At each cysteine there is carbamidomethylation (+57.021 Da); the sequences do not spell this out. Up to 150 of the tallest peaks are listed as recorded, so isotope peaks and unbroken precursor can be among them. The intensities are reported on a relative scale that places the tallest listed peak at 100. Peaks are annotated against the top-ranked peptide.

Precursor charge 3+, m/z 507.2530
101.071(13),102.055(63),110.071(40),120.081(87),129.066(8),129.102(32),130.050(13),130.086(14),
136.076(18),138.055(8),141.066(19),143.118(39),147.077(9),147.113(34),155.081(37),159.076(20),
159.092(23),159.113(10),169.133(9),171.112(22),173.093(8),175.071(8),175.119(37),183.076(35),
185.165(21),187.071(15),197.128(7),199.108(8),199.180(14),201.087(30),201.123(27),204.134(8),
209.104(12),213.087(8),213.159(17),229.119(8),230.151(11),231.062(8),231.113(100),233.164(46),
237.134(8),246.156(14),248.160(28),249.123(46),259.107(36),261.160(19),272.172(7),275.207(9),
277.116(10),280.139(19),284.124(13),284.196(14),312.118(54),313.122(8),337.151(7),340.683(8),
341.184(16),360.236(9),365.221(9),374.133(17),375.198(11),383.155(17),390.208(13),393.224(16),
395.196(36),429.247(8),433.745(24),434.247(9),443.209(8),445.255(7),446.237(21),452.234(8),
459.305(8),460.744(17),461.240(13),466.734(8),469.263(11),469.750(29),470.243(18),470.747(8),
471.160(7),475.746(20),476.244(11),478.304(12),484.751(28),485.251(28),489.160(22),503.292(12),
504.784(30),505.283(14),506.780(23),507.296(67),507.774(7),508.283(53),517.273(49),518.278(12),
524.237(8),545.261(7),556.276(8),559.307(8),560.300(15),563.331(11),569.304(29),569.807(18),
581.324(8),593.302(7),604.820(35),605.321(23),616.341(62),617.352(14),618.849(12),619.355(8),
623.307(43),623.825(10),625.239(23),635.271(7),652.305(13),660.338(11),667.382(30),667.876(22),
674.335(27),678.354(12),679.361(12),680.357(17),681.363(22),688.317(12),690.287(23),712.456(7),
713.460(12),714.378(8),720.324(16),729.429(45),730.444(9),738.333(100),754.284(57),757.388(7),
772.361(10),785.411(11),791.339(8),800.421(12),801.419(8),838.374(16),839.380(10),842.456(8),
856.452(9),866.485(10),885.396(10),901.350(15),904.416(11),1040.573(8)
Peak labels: [(102.055, "a1"), (110.071, "imm(H)"), (173.093, "a2"), (175.119, "y1"), (183.076, "b2-H2O"), (201.087, "b2"), (280.139, "int. AAH"), (284.124, "a3"), (284.196, "int. IVA"), (312.118, "b3"), (313.122, "b3 iso1"), (375.198, "y3"), (383.155, "b4"), (393.224, "int. AAHI"), (433.745, "y8(2+)"), (434.247, "y8(2+) iso1"), (446.237, "y4"), (469.263, "y9(2+)"), (504.784, "y10(2+)"), (505.283, "y10(2+) iso1"), (517.273, "y5"), (518.278, "y5 iso1"), (560.300, "y11-H2O(2+)"), (569.304, "y11(2+)"), (569.807, "y11(2+) iso1"), (604.820, "y12(2+)"), (605.321, "y12(2+) iso1"), (616.341, "y6"), (660.338, "y13(2+)"), (729.429, "y7"), (791.339, "b8"), (866.485, "y8"), (904.416, "b9")]
Peptide call: EAE(-h2o)AEAAHIVAAAER (0.60); or EAEAE(-h2o)AAHIVAAAER (0.30)
The site of the modification is ambiguous.

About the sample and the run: FASP (pure cultures, matrix 1) or S-Trap (matrices 2, 3) lysis and tryptic digestion, C18 desalting; peptides mixed at defined ratios; 1 µg on 75 cm C18 nanoLC, 140 min gradient, Orbitrap Exploris 480 DDA top15. Peptides were generated by digestion with trypsin. Fragment spectra were generated by HCD and measured on Orbitrap Exploris 480.